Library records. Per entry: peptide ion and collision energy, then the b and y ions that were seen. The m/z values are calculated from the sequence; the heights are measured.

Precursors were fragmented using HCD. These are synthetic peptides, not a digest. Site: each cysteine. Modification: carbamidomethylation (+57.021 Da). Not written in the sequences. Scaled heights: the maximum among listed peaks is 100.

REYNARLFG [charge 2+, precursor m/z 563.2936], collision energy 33
223.108=54 "y2"; 282.132=5 "b4 2+"; 286.151=21 "b2"; 317.651=7 "b5 2+"; 336.192=4 "y3";
395.701=100 "b6 2+"; 449.214=18 "b3"; 452.243=14 "b7 2+"; 492.293=6 "y4"; 525.778=27 "b8 2+";
634.294=31 "b5"; 677.373=20 "y6"; 840.436=67 "y7"; 969.479=62 "y8"

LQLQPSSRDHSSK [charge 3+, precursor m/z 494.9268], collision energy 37
147.113=10 "y1"; 234.145=14 "y2"; 242.150=71 "b2"; 321.177=14 "y3"; 355.234=4 "b3";
452.218=3 "y8 2+"; 458.236=15 "y4"; 500.744=63 "y9 2+"; 564.773=3 "y10 2+"; 573.263=2 "y5";
621.315=7 "y11 2+"; 668.834=2 "b12 2+"; 685.345=4 "y12 2+"; 729.364=1 "y6"; 816.396=5 "y7";
903.428=11 "y8"; 1000.481=100 "y9"; 1128.539=3 "y10"

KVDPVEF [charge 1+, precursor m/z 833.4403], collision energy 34
166.086=4 "y1"; 228.171=6 "b2"; 295.129=25 "y2"; 343.198=100 "b3"; 394.197=7 "y3";
440.250=7 "b4"; 491.250=93 "y4"; 539.319=30 "b5"; 606.277=18 "y5"; 668.361=27 "b6"

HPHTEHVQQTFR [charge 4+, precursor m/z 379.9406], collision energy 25
175.119=20 "y1"; 186.593=13 "b3 2+"; 212.121=3 "y3 2+"; 235.119=47 "b2"; 237.116=2 "b4 2+";
247.114=6 "b6 3+"; 301.638=7 "b5 2+"; 322.187=55 "y2"; 322.823=26 "b8 3+"; 340.180=2 "y5 2+";
365.509=6 "b9 3+"; 370.167=100 "b6 2+"; 372.178=8 "b3"; 389.714=2 "y6 2+"; 399.192=1 "b10 3+";
419.701=23 "b7 2+"; 423.235=70 "y3"; 428.214=10 "y10 3+"; 458.243=6 "y7 2+"; 460.565=16 "y11 3+";
483.731=26 "b8 2+"; 522.765=1 "y8 2+"; 547.760=6 "b9 2+"; 551.294=63 "y4"; 573.289=14 "y9 2+";
602.268=18 "b5"; 641.818=3 "y10 2+"; 679.352=13 "y5"; 739.327=12 "b6"; 778.421=3 "y6";
838.395=3 "b7"

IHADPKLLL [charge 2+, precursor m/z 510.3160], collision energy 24
132.102=7 "y1"; 245.186=21 "y2"; 251.150=77 "b2"; 322.187=14 "b3"; 331.685=4 "b6 2+";
358.270=3 "y3"; 388.227=25 "b7 2+"; 437.214=57 "b4"; 444.769=68 "b8 2+"; 453.774=100 "y8 2+";
583.418=64 "y5"; 662.362=13 "b6"; 698.445=9 "y6"; 769.482=60 "y7"; 775.446=18 "b7";
888.530=8 "b8"; 906.541=3 "y8"

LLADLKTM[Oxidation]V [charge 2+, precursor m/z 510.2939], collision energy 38
118.086=4 "y1"; 227.175=100 "b2"; 265.122=25 "y2"; 298.213=5 "b3"; 366.169=59 "y3";
413.239=16 "b4"; 494.264=71 "y4"; 526.324=2 "b5"; 607.348=62 "y5"; 722.375=32 "y6";
755.466=1 "b7"; 793.412=56 "y7"; 906.496=8 "y8"

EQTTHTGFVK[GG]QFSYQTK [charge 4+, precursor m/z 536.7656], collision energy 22
147.113=3 "y1"; 248.160=4 "y2"; 258.108=4 "b2"; 270.145=2 "y4 2+"; 313.661=2 "y5 2+";
376.219=4 "y3"; 387.195=5 "y6 2+"; 415.207=2 "b10 3+"; 451.224=3 "y7 2+"; 451.704=1 "b8 2+";
463.910=1 "y10 3+"; 501.238=4 "b9 2+"; 506.916=1 "b12 3+"; 516.600=1 "y12 3+"; 539.282=21 "y4";
562.286=10 "y13 3+"; 572.293=18 "y8 2+"; 590.281=8 "b14 3+"; 595.969=30 "y14 3+"; 621.828=12 "y9 2+";
626.314=34 "y5"; 629.651=100 "y15 3+"; 666.650=7 "b16 3+"; 672.338=3 "y16 3+"; 695.362=6 "y10 2+";
723.872=5 "y11 2+"; 773.383=26 "y6"; 774.396=16 "y12 2+"; 842.926=2 "y13 2+"; 893.450=4 "y14 2+";
901.441=7 "y7"

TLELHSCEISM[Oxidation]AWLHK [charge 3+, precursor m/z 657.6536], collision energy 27
147.113=16 "y1"; 215.139=51 "b2"; 284.172=17 "y2"; 344.182=22 "b3"; 397.256=14 "y3";
401.207=6 "y6 2+"; 444.723=22 "y7 2+"; 457.266=3 "b4"; 485.719=16 "b8 2+"; 501.266=10 "y8 2+";
542.261=9 "b9 2+"; 583.335=19 "y4"; 585.777=7 "b10 2+"; 594.325=6 "b5"; 654.372=22 "y5";
659.294=4 "b11 2+"; 689.318=10 "y11 2+"; 694.813=3 "b12 2+"; 757.848=42 "y12 2+"; 787.853=3 "b13 2+";
801.408=17 "y6"; 814.390=31 "y13 2+"; 841.387=8 "b7"; 844.395=4 "b14 2+"; 878.911=100 "y14 2+";
888.440=49 "y7"; 912.924=4 "b15 2+"; 935.453=7 "y15 2+"; 970.430=38 "b8"; 1001.524=7 "y8";
1083.514=11 "b9"; 1130.566=3 "y9"; 1170.546=3 "b10"; 1377.629=6 "y11"; 1388.618=3 "b12"

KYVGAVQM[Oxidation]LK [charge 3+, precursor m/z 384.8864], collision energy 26
147.113=7 "y1"; 260.197=5 "y2"; 268.149=3 "y4 2+"; 292.166=2 "b2"; 317.683=11 "y5 2+";
391.234=3 "b3"; 407.232=18 "y3"; 448.255=20 "b4"; 519.293=100 "b5"; 535.291=52 "y4";
618.361=7 "b6"; 634.359=13 "y5"; 746.420=1 "b7"; 762.418=1 "y7"

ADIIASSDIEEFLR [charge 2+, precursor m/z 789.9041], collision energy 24
175.119=5 "y1"; 187.071=2 "b2"; 288.203=4 "y2"; 300.155=69 "b3"; 413.239=31 "b4";
435.271=6 "y3"; 484.277=21 "b5"; 564.314=7 "y4"; 571.309=6 "b6"; 583.788=1 "y10 2+";
640.330=14 "y11 2+"; 658.341=1 "b7"; 693.357=13 "y5"; 696.872=3 "y12 2+"; 773.368=4 "b8";
806.441=10 "y6"; 886.452=2 "b9"; 921.468=18 "y7"; 1008.500=28 "y8"; 1015.494=1 "b10";
1095.532=80 "y9"; 1144.537=1 "b11"; 1166.569=100 "y10"; 1279.653=23 "y11"; 1291.605=1 "b12"

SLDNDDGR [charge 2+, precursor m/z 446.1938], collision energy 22
175.119=2 "y1"; 201.123=33 "b2"; 232.140=5 "y2"; 316.150=7 "b3"; 346.136=3 "y6 2+";
347.167=4 "y3"; 402.678=7 "y7 2+"; 430.193=1 "b4"; 462.194=6 "y4"; 576.237=16 "y5";
691.264=100 "y6"; 804.348=1 "y7"